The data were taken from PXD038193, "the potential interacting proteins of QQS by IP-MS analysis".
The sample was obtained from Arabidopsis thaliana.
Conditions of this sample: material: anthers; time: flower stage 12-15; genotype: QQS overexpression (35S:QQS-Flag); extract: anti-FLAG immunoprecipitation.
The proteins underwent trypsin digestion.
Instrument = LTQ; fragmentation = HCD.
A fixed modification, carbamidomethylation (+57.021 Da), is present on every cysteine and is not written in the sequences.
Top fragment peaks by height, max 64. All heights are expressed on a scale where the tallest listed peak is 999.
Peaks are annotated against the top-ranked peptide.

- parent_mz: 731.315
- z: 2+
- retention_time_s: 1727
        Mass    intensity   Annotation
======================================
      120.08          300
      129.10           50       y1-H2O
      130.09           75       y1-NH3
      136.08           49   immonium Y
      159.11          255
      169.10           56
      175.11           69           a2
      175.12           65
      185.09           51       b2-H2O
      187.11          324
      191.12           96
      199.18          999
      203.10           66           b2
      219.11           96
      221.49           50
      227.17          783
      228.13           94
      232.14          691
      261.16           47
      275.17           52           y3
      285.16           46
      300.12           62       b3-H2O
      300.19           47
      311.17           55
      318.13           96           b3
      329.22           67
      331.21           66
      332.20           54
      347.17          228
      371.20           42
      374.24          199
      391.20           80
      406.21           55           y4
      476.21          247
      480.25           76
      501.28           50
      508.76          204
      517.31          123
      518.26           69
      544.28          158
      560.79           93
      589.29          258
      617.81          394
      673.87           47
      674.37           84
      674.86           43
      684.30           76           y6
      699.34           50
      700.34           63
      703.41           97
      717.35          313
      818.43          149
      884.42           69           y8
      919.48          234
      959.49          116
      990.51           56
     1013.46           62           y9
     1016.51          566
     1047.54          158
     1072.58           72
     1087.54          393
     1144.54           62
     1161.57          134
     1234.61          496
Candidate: TTDMETVYDMGAK (prob. 0.90)
PTMs: none | Formula: C60H96N14O24S2 | Calculated monoisotopic mass: 1460.6163 Da | Intensity explained: 8% | Bonds covered: 7 of 12